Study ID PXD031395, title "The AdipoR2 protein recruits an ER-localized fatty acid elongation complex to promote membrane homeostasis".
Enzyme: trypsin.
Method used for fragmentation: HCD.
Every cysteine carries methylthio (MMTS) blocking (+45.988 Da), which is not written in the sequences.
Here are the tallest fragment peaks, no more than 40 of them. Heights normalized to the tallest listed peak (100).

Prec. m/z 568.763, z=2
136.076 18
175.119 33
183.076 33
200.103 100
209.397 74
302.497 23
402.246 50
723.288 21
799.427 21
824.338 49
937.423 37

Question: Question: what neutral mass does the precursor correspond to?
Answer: That works out to 1135.511 Da: (m/z − 1.00728) × 2.

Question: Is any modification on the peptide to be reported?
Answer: Yes, specifically deamidation on N7.

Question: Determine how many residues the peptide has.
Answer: The peptide is 11 residues long.

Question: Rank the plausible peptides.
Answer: AQITCGN[+0.9840]GGIR
Certainty: very strong

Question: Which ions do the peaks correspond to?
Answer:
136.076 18 ?
175.119 33 y1
183.076 33 b2-NH3
200.103 100 b2
209.397 74 ?
302.497 23 ?
402.246 50 y4
723.288 21 y7
799.427 21 ?
824.338 49 y8
937.423 37 y9